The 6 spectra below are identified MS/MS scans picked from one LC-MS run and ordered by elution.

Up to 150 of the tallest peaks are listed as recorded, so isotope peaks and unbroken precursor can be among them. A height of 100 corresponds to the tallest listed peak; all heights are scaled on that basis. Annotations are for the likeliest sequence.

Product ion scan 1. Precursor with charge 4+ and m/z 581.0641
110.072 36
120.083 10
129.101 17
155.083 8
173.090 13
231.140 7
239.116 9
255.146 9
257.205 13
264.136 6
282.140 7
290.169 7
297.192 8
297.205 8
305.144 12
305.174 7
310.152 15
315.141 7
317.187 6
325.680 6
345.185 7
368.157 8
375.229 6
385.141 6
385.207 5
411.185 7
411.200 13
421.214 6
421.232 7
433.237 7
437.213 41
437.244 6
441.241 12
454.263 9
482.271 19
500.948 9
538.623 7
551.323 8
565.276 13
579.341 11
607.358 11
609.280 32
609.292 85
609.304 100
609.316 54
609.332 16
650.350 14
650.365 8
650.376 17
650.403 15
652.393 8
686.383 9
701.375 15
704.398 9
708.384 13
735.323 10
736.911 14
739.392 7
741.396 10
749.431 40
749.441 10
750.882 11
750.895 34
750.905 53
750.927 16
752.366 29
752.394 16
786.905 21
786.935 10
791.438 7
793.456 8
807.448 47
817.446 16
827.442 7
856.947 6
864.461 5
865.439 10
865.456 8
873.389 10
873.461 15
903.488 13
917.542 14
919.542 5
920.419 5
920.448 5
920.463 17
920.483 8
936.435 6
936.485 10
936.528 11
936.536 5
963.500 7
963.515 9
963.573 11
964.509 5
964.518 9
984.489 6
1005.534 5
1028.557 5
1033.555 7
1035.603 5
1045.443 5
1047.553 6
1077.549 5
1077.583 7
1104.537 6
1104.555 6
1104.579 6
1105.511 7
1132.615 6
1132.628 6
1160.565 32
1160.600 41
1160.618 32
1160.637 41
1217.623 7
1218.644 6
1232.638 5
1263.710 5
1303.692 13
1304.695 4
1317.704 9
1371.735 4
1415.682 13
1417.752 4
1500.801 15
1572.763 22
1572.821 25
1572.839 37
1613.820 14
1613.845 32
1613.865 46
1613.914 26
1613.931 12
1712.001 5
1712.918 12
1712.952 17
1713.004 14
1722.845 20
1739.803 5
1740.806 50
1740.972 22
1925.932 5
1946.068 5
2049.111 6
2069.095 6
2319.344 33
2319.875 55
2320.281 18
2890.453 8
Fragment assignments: 173.090: y2; 310.152: y3; 411.200: y4; 609.304: y6; 708.384: y7; 1232.638: y12; 1572.821: y15; 786.905: y15 2+; 963.500: y20 2+; 741.396: y23 3+; 749.431: b9; 1371.735: b15; 686.383: b15 2+; 1500.801: b16; 750.895: b16 2+; 1613.865: b17; 807.448: b17 2+; 538.623: b17 3+; 1712.952: b18; 155.083: y2-H2O; 297.192: int PAK; 437.213: int PTTH; 482.271: int PAKGGA; 110.072: imm(H)
Proposed peptides:
* VPAKGGAPAPSRGPQELVPTTHPG (0.90)

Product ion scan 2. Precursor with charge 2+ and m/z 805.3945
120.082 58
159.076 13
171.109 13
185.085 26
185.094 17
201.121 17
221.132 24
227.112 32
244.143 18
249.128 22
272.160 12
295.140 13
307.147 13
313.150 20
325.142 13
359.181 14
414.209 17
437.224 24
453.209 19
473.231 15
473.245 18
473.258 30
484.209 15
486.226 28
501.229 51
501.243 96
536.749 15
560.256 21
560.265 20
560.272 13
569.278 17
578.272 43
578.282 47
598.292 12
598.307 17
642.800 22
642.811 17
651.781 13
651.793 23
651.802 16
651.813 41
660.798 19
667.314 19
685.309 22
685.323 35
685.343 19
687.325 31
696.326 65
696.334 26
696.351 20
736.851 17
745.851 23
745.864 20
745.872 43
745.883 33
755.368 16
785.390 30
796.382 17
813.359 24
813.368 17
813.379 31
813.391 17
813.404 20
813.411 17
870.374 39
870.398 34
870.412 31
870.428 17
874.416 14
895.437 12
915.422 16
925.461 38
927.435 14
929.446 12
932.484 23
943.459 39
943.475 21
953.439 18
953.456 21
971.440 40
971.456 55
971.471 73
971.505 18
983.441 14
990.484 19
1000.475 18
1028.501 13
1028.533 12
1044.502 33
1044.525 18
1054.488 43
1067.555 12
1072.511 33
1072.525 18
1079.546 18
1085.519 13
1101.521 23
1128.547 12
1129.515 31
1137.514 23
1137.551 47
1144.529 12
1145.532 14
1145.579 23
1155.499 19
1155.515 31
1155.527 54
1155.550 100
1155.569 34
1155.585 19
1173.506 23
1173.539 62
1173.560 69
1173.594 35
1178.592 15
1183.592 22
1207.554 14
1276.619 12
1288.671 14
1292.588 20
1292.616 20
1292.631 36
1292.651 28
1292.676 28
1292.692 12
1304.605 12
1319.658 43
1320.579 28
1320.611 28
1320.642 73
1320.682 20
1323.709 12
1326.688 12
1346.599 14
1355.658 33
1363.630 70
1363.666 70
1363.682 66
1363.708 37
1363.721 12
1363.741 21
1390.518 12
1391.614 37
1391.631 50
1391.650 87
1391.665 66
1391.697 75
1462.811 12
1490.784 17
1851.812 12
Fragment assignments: 925.461: y9; 244.143: b2; 501.243: b4; 598.292: b5; 685.323: b6; 813.379: b7; 870.412: b8; 971.456: b9; 486.226: b9 2+; 1072.511: b10; 536.749: b10 2+; 1173.539: b11; 1320.611: b12; 1391.650: b13; 696.334: b13 2+; 745.864: b14 2+; 201.121: y2-H2O; 272.160: y3-H2O; 227.112: b2-NH3; 484.209: b4-NH3; 667.314: b6-H2O; 953.439: b9-H2O; 1054.488: b10-H2O; 1155.550: b11-H2O; 578.272: b11-H2O 2+; 651.813: b12-H2O 2+; 687.325: b13-H2O 2+; 736.851: b14-H2O 2+; 473.245: a4; 785.390: a7; 943.459: a9; 1044.502: a10; 1292.616: a12; 1363.666: a13; 796.382: precursor-H2O 2+; 295.140: int PSQ-H2O; 313.150: int PSQ; 414.209: int RQE; 120.082: imm(F)
Proposed peptides:
* SRQEPSQGTTTFAVT (0.99)

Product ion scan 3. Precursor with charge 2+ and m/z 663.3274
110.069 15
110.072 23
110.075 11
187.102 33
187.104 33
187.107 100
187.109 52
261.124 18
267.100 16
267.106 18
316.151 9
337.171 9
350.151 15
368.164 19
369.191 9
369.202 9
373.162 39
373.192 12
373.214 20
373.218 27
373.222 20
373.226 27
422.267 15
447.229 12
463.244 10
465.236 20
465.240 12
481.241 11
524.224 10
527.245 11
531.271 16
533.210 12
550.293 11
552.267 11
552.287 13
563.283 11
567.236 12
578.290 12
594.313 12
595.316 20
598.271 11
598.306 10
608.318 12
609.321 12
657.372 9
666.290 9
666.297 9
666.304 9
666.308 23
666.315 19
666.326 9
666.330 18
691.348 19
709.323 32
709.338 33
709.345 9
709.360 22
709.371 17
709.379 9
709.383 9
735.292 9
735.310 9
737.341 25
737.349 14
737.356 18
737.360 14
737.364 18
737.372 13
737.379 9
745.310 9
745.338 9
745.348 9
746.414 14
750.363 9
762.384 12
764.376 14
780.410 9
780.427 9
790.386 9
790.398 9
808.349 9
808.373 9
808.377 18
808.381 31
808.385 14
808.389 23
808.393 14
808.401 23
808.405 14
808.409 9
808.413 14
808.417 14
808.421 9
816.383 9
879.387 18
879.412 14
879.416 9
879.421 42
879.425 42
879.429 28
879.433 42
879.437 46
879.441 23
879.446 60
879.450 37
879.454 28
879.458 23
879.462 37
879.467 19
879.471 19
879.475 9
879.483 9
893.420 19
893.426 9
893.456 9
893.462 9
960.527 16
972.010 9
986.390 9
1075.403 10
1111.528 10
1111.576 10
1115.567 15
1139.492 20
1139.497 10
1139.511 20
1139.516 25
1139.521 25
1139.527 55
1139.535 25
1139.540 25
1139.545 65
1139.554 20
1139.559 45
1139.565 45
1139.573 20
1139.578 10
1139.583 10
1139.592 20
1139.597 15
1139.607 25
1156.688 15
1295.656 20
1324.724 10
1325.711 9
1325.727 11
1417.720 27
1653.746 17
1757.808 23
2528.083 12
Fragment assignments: 187.107: y2; 447.229: y4; 267.106: b2; 481.241: b4; 552.287: b5; 666.315: b7; 737.356: b8; 808.393: b9; 879.433: b10; 1139.545: b12; 350.151: b3-H2O; 790.386: b9-H2O; 709.360: a8; 110.072: imm(H)
Proposed peptides:
* HETLAGGAAAPYPA (0.90)

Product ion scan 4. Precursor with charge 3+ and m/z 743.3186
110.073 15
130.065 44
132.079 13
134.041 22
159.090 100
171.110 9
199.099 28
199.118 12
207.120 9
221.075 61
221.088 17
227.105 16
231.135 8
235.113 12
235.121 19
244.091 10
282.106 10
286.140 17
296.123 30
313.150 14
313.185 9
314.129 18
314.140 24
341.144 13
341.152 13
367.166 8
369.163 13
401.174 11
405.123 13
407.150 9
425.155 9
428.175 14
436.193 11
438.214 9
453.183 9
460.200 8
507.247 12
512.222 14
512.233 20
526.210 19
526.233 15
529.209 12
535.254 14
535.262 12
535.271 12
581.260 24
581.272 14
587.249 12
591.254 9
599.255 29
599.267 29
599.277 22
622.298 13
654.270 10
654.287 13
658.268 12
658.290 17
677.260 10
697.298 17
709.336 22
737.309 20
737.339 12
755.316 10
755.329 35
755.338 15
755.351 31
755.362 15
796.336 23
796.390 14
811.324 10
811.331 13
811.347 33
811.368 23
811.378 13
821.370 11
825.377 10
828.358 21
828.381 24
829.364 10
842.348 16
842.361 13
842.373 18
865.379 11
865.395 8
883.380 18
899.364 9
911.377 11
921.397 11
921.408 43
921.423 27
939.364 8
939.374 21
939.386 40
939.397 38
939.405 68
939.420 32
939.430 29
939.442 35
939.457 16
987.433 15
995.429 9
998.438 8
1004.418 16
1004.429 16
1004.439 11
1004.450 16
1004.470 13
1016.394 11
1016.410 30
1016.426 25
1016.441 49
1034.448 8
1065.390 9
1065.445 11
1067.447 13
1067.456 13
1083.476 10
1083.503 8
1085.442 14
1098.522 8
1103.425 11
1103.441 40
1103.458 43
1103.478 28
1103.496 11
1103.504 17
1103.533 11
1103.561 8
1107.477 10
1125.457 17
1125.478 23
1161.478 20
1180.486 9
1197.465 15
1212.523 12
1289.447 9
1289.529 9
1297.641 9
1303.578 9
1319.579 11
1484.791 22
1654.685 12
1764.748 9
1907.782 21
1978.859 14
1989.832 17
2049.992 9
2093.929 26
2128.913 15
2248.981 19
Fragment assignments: 221.075: y2; 658.268: y6; 755.329: y7; 842.361: y8; 1016.426: y10; 1103.458: y11; 1289.529: y12; 286.140: b3; 512.233: b5; 599.267: b6; 811.347: b8; 939.405: b9; 1125.478: b10; 1212.523: b11; 1004.429: b19 2+; 369.163: y7-H2O 2+; 911.377: y9-H2O; 1085.442: y11-H2O; 581.260: b6-H2O; 921.397: b9-H2O; 1107.477: b10-H2O; 1989.832: b19-H2O; 995.429: b19-H2O 2+; 171.110: a2; 737.309: precursor-H2O 3+; 341.144: int PDQ; 428.175: int SPDQ; 436.193: int PHSN; 526.210: int PESPD; 535.262: int PHSNV; 654.270: int PESPDQ; 110.073: imm(H); 159.090: imm(W)
Proposed peptides:
* TPSPESPDQWSSSSPHSNVSD (0.99)

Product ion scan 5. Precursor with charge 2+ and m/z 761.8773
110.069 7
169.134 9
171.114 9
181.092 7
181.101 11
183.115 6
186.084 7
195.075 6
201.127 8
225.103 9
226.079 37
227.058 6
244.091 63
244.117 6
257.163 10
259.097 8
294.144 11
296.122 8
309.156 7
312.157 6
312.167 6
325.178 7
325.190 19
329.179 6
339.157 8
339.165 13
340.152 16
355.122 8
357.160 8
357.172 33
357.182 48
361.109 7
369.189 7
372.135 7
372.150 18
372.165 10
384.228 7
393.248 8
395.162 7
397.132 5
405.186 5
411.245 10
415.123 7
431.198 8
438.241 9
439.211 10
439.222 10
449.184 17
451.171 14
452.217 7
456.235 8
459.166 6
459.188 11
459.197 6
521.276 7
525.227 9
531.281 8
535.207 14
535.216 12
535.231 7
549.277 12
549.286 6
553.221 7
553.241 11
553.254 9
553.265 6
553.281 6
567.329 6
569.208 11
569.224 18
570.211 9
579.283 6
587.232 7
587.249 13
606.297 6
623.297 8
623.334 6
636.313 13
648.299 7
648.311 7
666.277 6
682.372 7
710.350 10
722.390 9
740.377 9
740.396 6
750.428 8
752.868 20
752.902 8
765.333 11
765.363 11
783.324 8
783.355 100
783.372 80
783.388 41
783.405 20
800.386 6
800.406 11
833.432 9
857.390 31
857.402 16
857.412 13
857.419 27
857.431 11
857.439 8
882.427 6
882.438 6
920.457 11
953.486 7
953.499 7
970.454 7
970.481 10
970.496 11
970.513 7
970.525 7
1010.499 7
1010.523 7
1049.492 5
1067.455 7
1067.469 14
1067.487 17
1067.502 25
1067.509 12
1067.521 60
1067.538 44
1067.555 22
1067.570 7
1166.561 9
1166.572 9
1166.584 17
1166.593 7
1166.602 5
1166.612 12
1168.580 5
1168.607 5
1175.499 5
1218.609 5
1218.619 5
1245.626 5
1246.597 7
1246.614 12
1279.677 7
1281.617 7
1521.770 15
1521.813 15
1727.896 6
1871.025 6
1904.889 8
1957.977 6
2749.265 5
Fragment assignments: 372.150: y3; 459.188: y4; 587.249: y5; 783.355: y7; 882.427: y8; 1010.499: y10; 1067.509: y11; 1166.584: y12; 1279.677: y13; 244.091: b2; 357.172: b3; 740.396: b8; 569.224: y5-H2O; 765.363: y7-H2O; 1049.492: y11-H2O; 226.079: b2-H2O; 339.165: b3-H2O; 340.152: b3-NH3; 438.241: b4-H2O; 439.222: b4-NH3; 553.254: b6-NH3; 722.390: b8-H2O; 636.313: b13-NH3 2+; 329.179: a3; 752.868: precursor-H2O 2+; 549.277: int PVQSH; 110.069: imm(H)
Proposed peptides:
* QDLVGGAVPVQSHSE (0.99)

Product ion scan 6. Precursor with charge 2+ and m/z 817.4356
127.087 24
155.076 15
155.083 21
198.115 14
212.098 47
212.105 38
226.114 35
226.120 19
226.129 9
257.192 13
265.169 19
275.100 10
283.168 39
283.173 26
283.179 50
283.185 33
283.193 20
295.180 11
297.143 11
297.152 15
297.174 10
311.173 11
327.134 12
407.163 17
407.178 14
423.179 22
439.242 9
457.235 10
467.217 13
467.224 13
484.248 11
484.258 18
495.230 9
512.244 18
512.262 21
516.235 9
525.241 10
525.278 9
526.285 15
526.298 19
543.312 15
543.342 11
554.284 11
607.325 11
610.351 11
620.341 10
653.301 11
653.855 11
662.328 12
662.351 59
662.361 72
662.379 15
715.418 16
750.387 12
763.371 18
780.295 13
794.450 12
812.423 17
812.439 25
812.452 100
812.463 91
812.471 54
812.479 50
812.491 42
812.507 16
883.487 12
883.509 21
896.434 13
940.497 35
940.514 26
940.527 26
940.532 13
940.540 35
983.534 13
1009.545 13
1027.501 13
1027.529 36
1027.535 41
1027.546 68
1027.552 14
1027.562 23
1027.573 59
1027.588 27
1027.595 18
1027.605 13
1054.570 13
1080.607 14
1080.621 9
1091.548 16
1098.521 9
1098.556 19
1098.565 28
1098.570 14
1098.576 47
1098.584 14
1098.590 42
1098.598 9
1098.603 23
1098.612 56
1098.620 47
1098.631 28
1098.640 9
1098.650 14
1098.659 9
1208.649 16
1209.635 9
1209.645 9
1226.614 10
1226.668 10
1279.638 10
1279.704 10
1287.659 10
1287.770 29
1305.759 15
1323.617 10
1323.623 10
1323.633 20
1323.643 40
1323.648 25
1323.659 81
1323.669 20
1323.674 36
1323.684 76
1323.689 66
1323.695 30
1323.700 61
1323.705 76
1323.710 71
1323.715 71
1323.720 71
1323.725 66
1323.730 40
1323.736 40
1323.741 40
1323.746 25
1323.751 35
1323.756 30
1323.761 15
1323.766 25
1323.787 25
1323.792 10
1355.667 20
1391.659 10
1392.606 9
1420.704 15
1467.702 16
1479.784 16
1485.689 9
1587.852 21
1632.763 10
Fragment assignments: 715.418: y7; 812.463: y8; 883.509: y9; 940.527: y10; 1027.552: y11; 1098.590: y12; 1226.668: y13; 1323.700: y14; 662.351: y14 2+; 1479.784: y16; 155.083: b2; 212.105: b3; 311.173: b4; 607.325: b7; 1091.548: b13; 526.298: y5-NH3; 794.450: y8-H2O; 1009.545: y11-H2O; 1208.649: y13-H2O; 1209.635: y13-NH3; 127.087: a2; 283.179: a4; 1209.645: y13-H2O M+1
Proposed peptides:
* GPGVPQASGAPATPSALR (0.99)

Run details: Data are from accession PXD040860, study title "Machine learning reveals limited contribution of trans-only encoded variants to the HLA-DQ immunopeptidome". Material from Homo sapiens was analysed. Sample details: run type: fraction series; strain: IHW09043; material: HLA-homozygous B lymphoblastoid cells; medium: RPMI with 15% fetal bovine serum and sodium pyruvate; extract: HLA-DQ-bound peptides (SPVL3 antibody affinity eluate); fraction: RP-HPLC fraction 18. The peptides under study were measured in the absence of a protease digestion step. MS used: TripleTOF 5600.